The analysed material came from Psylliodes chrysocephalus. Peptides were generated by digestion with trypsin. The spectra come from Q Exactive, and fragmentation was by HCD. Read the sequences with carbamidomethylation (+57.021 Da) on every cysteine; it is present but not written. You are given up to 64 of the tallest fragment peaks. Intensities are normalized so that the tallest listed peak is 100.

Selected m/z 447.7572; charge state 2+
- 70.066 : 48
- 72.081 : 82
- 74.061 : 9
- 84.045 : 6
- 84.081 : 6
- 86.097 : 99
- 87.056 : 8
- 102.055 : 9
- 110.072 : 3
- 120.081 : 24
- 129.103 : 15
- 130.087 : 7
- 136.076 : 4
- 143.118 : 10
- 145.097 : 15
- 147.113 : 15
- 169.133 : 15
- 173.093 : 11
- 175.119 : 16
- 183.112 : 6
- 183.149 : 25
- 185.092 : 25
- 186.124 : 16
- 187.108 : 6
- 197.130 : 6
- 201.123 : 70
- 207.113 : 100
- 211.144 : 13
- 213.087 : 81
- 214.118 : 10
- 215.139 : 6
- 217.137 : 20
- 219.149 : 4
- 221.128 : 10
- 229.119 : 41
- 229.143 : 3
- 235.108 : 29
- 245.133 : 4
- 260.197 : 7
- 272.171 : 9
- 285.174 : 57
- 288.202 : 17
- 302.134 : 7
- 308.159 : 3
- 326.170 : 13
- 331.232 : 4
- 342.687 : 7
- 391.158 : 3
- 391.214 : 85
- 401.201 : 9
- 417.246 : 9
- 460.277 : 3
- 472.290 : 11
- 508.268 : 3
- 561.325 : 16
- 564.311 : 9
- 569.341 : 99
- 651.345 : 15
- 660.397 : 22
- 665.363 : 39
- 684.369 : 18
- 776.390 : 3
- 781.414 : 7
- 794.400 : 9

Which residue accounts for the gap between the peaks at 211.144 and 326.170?
The separation is 115.026, consistent with aspartate (D) at residue mass 115.027.

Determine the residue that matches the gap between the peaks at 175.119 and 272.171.
The gap equals 97.052 and corresponds to proline (P), which has a residue mass of 97.053.

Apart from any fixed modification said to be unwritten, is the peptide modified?
Negative.

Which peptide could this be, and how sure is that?
LPDPSLPR (99%)

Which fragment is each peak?
immonium P = 70.066, immonium L/I = 86.097, y1 = 175.119, a2 = 183.149, b2 = 211.144, y2 = 272.171, y5++ = 285.174, b3-H2O = 308.159, b3 = 326.170, y6++ = 342.687, y7++ = 391.214, y4 = 472.290, y5 = 569.341, y6 = 684.369, y7 = 781.414

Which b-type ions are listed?
b2 and b3.

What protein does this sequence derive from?
Alpha-1,4 glucan phosphorylase (PSYICH_LOCUS817, A0A9P0CIF6), residues 835 to 842.